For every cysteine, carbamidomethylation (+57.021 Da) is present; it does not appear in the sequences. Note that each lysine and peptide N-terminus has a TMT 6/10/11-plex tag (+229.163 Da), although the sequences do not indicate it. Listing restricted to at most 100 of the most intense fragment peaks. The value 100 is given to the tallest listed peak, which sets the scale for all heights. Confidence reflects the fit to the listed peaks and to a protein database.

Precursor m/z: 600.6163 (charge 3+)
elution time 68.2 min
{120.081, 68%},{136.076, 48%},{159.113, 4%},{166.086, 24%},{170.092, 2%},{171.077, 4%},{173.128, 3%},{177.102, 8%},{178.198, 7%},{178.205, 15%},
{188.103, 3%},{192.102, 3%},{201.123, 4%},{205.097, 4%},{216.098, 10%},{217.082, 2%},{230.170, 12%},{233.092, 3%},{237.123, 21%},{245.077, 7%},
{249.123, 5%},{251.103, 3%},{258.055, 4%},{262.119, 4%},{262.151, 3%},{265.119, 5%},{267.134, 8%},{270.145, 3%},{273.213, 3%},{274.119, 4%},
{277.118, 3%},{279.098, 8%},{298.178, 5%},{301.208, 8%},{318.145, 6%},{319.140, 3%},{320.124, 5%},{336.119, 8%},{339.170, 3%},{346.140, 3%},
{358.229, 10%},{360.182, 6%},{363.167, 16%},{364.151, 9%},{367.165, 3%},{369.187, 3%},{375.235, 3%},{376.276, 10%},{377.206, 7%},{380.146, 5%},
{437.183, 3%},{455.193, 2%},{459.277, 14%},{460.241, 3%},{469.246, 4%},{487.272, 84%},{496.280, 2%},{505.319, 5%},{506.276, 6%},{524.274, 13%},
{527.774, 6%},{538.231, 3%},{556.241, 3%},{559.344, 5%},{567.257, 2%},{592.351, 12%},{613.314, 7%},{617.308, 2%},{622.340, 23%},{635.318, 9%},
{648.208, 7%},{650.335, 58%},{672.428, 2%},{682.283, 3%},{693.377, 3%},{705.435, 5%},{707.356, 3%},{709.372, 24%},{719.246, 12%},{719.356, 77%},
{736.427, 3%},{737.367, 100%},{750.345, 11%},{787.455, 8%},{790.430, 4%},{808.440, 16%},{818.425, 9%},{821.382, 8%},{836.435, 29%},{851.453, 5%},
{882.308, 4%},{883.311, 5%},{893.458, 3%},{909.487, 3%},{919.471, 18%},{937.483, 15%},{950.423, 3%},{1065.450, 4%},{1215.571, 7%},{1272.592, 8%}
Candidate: AGEYSVTYDGFNTF (99%)
Mods: only the fixed ones
Elemental formula: C80[13C]4H115N16[15N]O27
Monoisotopic mass: 1798.8253 Da
Mass error: +1.0 ppm
Termini: one end was not made by the enzyme
Residues the ladder does not order: Y8-D9, F11-N12
Explained peaks: y1 166.09; y2 267.13; b1 301.21; b2 358.23; b3 487.27; b4 650.34; b5 737.37; b6 836.44; b7 937.48; b9 1215.57; b10 1272.59; y2-H2O 249.12; y3-H2O 363.17; y3-NH3 364.15; y5-H2O 567.26; y6-H2O 682.28; b5-H2O 719.36; b6-H2O 818.43; b7-H2O 919.47; a1 273.21; a3 459.28; a4 622.34; a5 709.37; a6 808.44; a7 909.49; internal VT-CO 173.13; internal GF-CO 177.10; internal NT-CO 188.10; internal VT 201.12; internal GF 205.10; internal NT 216.10; internal YS-H2O 233.09; internal TY-CO 237.12; internal YS 251.10; internal FN 262.12; internal TY 265.12; internal YD 279.10; internal GFN 319.14; internal DGF 320.12; internal YDG 336.12; internal EYS 380.15; imm. F 120.08; imm. Y 136.08; intact tag 230.17

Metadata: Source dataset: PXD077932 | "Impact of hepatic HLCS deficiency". organism=Mus musculus. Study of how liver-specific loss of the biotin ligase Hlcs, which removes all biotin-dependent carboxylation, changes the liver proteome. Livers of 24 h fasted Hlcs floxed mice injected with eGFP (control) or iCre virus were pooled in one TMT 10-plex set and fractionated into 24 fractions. Digestion was done with trypsin. The instrument in this experiment was Orbitrap Fusion Lumos; ions were fragmented by HCD.